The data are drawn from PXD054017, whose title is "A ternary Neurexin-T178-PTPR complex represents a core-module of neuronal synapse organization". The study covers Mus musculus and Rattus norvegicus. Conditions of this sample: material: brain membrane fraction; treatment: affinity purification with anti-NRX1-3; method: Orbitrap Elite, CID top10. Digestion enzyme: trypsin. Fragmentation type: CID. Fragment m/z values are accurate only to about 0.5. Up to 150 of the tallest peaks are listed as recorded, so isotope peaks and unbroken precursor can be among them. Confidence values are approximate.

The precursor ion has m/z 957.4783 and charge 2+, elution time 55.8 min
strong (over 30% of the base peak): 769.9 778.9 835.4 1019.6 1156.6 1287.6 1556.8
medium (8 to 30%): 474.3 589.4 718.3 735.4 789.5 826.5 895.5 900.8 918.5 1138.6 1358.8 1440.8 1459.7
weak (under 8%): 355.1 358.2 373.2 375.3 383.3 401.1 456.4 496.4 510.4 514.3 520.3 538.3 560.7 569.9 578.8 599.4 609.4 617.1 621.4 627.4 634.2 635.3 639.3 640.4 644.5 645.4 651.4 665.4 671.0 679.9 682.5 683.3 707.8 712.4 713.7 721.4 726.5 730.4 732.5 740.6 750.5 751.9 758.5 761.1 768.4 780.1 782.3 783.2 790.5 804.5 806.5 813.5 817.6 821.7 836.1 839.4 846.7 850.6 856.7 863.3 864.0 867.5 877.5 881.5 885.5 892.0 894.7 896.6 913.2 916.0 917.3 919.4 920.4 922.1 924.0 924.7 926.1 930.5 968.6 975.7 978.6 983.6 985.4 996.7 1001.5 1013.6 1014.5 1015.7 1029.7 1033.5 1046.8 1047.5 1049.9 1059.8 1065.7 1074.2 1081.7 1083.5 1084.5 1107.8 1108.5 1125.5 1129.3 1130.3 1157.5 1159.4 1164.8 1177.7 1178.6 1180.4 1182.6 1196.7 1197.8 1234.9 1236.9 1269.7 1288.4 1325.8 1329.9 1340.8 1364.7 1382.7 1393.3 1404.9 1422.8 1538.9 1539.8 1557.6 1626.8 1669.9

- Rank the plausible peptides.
  IMLPTAMHTEAEDVSLR (confident, 99%)

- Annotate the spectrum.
  778.9 -> y14²⁺, 1156.6 -> y10, 1019.6 -> y9, 769.9 -> y14-H2O²⁺, 835.4 -> y15²⁺, 1287.6 -> y11, 1556.8 -> y14, 474.3 -> y4, 918.5 -> y8, 789.5 -> y7, 826.5 -> y15-H2O²⁺, 1440.8 -> b13, 1358.8 -> y12, 1138.6 -> y10-H2O, 718.3 -> y6, 900.8 -> y16²⁺, 895.5 -> b8, 589.4 -> y5, 1459.7 -> y13, 538.3 -> b5-H2O, 578.8 -> y10²⁺, 1196.7 -> b11, 627.4 -> b6, 1269.7 -> y11-H2O, 758.5 -> b7, 1125.5 -> b10, 679.9 -> y12²⁺, 867.5 -> a8, 1325.8 -> b12, 510.4 -> y9²⁺, 996.7 -> b9, 1157.5 -> y10 iso1, 1001.5 -> y9-H2O, 877.5 -> b8-H2O, 919.4 -> y8 iso1, 609.4 -> b6-H2O, 375.3 -> y3, 1557.6 -> y14 iso1, 978.6 -> b9-H2O, 968.6 -> a9, 599.4 -> a6, 1197.8 -> b11 iso1, 790.5 -> y7 iso1, 896.6 -> b8 iso1

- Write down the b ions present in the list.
  b6, b7, b8, b9, b10, b11, b12 and b13.